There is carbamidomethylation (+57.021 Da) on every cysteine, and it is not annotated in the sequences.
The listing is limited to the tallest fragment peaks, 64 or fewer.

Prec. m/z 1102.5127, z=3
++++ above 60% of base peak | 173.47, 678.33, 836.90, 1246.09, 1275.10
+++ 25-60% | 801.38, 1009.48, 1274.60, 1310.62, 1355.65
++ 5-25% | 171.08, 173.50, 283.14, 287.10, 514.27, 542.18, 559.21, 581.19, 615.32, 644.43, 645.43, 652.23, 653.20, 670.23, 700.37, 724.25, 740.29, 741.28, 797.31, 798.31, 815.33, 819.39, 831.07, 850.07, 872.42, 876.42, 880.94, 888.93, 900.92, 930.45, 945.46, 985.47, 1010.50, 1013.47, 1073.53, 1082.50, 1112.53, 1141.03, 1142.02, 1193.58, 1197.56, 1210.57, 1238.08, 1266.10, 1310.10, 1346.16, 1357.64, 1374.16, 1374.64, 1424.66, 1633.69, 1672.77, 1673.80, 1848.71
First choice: unassigned
Precursor neutral mass: 3304.516 Da

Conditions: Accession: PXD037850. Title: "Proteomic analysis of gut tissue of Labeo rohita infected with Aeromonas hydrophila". The sample is from Labeo rohita. Proteomic comparison of intestine tissue of Labeo rohita (rohu) infected with Aeromonas hydrophila versus PBS-injected controls, sampled 48 hours after challenge. Label-free discovery proteomics on four pooled samples per group, with targeted SRM validation. SDS lysis, FASP trypsin digestion, C18 tip cleanup; 1 ug peptides on Easy-nLC 1200 with Orbitrap Fusion, 120 min gradient, DDA, label-free quantification. The sample: material: intestine tissue; treatment: vehicle (PBS injection); time: 48 hours post infection. Proteins were cut into peptides with trypsin. The fragmentation method was HCD, and the measurements were made on Orbitrap Fusion.